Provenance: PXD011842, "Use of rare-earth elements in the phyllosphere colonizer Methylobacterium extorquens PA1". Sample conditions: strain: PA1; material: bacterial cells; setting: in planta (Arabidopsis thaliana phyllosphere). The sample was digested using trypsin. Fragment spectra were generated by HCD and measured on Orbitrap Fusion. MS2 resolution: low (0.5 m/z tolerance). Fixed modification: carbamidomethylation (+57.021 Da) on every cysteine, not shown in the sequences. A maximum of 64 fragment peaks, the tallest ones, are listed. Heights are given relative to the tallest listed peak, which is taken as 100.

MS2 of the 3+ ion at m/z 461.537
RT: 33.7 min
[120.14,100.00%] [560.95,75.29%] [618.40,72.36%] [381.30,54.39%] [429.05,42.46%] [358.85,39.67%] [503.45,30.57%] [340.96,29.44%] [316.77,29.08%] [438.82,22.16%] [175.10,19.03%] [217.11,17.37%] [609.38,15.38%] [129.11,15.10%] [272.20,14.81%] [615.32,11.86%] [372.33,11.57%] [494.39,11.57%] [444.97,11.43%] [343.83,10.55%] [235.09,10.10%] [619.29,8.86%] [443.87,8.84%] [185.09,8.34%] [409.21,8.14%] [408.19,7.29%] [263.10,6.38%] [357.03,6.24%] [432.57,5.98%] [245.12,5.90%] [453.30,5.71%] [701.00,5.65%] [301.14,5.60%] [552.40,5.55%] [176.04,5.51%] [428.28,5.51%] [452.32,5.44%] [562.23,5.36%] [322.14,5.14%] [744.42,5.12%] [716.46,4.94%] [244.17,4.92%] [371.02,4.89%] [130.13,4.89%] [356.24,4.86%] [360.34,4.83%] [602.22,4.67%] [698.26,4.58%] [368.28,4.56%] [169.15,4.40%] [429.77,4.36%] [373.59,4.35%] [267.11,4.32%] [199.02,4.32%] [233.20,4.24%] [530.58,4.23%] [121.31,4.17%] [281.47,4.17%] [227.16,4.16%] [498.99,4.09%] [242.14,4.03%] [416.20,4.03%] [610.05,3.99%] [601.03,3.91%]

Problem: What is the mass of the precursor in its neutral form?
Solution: 1381.589 Da [(m/z − 1.00728) × 3].

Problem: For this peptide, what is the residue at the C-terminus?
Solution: R, arginine.

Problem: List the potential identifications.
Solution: FDDEDEGPRFR
Confidence: 99%

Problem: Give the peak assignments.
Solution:
175.10,y1
322.14,y2
316.77,y5²⁺
381.30,y6²⁺
438.82,y7²⁺
503.45,y8²⁺
560.95,y9²⁺
618.40,y10²⁺
263.10,b2
615.32,y5-NH3
372.33,y6-H2O²⁺
494.39,y8-H2O²⁺
609.38,y10-H2O²⁺
235.09,a2
120.14,imm(F)

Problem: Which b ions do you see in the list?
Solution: b2.